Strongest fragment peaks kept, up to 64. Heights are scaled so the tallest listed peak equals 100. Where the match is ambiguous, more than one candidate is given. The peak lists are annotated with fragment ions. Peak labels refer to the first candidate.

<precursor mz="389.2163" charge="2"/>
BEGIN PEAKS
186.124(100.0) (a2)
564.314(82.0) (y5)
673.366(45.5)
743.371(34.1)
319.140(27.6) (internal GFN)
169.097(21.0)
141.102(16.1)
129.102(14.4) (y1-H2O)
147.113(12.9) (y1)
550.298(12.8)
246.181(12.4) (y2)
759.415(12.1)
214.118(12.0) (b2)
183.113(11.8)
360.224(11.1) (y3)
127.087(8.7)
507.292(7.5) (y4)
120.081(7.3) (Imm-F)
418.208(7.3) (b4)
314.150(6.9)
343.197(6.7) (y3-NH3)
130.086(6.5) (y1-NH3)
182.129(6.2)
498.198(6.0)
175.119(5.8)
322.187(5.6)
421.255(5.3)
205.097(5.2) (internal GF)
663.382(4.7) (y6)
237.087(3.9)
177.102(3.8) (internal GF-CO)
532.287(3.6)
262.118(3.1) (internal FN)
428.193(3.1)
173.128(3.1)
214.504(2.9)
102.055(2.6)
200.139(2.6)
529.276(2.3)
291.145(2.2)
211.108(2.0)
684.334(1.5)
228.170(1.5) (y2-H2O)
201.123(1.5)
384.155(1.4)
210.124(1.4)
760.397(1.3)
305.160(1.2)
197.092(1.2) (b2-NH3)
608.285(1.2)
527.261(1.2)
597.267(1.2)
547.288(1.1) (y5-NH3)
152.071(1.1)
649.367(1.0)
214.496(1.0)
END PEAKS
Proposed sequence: NVGFNVK
Estimated confidence: almost certain
Chemical formula: C35H56N10O10
Calculated monoisotopic mass: 776.4181 Da
Precursor error: -0.1 ppm
Bonds covered: 6 of 6
Neutral mass: 776.418 Da
Stretches of unproven order: none

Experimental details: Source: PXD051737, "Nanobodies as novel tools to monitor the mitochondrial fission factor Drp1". Species sampled: Homo sapiens. Recorded for this sample: strain: U2OS; material: cell lysate pull-down (bound fraction); extract: nanotrap immunoprecipitation. Proteolytic enzyme: trypsin. The instrument was Q Exactive HF. Charge deconvolution was applied to those fragments whose charge was readable.